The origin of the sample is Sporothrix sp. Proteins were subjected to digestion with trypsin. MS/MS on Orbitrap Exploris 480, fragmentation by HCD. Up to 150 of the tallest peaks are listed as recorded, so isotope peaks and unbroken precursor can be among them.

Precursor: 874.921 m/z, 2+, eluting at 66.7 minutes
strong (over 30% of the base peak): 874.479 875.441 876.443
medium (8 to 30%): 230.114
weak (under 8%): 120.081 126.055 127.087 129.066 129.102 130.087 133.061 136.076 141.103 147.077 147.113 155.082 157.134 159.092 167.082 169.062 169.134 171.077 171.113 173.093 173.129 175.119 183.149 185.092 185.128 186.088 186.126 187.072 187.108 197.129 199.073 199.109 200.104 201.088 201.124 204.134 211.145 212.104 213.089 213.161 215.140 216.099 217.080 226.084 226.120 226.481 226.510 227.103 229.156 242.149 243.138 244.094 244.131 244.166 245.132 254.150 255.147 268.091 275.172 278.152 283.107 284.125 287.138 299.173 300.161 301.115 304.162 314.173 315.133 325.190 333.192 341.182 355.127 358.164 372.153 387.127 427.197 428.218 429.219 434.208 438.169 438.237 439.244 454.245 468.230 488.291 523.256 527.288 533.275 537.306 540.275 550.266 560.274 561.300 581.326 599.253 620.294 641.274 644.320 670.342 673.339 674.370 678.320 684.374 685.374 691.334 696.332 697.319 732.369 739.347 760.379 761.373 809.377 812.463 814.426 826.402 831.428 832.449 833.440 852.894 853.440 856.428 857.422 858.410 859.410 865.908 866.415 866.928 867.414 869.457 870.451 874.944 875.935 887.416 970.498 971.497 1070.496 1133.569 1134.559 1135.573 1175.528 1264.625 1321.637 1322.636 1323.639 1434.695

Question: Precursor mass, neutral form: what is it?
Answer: Using (m/z − 1.00728) × 2, the mass is 1747.827 Da.

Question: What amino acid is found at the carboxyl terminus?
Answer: Lysine (K)

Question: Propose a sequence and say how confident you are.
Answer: IANEGMYTGQFVYAGK
Probability correct: 99%

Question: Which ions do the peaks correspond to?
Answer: immonium F at 120.08, y1-H2O at 129.10, y1-NH3 at 130.09, immonium Y at 136.08, y1 at 147.11, a2 at 157.13, b2 at 185.13, y2-H2O at 186.13, y2-NH3 at 187.11, y2 at 204.13, y3 at 275.17, internal NEG-H2O at 283.11, internal TGQ at 287.14, b3 at 299.17, internal NEG at 301.12, internal ANE at 315.13, internal ANEG at 372.15, b4 at 428.22, b4 M+1 at 429.22, internal TGQF at 434.21, y4 at 438.24, y4 M+1 at 439.24, y5 at 537.31, b6-NH3 at 599.25, y6 at 684.37, y6 M+1 at 685.37, y15-H2O++ at 809.38, prec-H2O++ at 865.91, prec-H2O++ M+1 at 866.42, y8 at 869.46, y9 at 970.50, y9 M+1 at 971.50, y10 at 1133.57, y11 at 1264.63, y12 at 1321.64, y12 M+1 at 1322.64, y12 M+2 at 1323.64

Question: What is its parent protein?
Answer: 60S ribosomal protein L2 (RPL2, A0ABP0B1L6, Sporothrix eucalyptigena), residues 77 to 92 (not unique: other genes encoding it, 1).

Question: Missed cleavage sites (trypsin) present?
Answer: No, none.

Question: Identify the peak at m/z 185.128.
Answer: You are looking at b2 at m/z 185.128, which corresponds to the first 2 residues (IA), charge 1+.